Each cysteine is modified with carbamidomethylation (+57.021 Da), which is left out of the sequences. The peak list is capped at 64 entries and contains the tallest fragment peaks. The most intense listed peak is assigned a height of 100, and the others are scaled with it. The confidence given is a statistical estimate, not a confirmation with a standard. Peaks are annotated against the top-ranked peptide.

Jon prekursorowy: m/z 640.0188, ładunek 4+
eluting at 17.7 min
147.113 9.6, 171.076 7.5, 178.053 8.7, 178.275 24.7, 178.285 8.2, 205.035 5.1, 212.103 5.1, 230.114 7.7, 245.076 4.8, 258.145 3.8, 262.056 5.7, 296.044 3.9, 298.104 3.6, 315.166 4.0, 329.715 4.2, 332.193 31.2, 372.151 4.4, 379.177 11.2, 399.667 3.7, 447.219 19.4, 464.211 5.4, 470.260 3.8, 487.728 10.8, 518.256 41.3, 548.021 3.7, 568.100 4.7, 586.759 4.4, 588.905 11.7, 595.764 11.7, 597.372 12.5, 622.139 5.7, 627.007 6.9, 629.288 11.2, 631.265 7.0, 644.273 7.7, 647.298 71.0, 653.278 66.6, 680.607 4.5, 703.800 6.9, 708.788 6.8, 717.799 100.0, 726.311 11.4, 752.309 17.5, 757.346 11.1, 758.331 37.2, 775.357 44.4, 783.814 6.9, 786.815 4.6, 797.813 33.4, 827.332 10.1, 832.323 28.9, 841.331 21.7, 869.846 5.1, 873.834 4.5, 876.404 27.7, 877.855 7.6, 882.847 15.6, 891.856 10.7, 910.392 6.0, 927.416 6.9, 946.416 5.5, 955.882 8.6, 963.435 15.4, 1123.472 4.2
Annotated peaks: y1 at 147.113, internal TQ-H2O at 212.103, internal TQ at 230.114, internal ED at 245.076, y2-NH3 at 258.145, y3-NH3 at 315.166, y3 at 332.193, internal ADGQ at 372.151, y7-H2O 2+ at 379.177, y4 at 447.219, b8 2+ at 487.728, y5 at 518.256, b10-H2O 2+ at 586.759, b10 2+ at 595.764, y6-H2O at 629.288, b11-H2O 2+ at 644.273, y6 at 647.298, b11 2+ at 653.278, b17 3+ at 680.607, b12-H2O 2+ at 708.788, b12 2+ at 717.799, y7-H2O at 757.346, y7-NH3 at 758.331, y7 at 775.357, b13 2+ at 797.813, b14-H2O 2+ at 832.323, b14 2+ at 841.331, y8 at 876.404, b15-H2O 2+ at 882.847, b15 2+ at 891.856, y9-NH3 at 946.416, b16 2+ at 955.882, y9 at 963.435, y10 at 1123.472
Candidate peptides:
1) EGLRCRSDSEDECSTQEADGQK - 99%
Mods: only the fixed ones
Precursor mass error: +0.3 ppm
Share of listed intensity explained: 76%
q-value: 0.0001
Observed mass: 2556.046 Da
Order not shown by the fragments: E1-D8, S9-E10, G20-Q21

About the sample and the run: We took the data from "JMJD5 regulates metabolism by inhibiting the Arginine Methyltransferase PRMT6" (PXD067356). The study's record names Homo sapiens and Mus musculus. Sample conditions: genotype: JMJD5 wild type. The proteins underwent trypsin digestion. How were the spectra acquired? On Orbitrap Fusion Lumos, using HCD.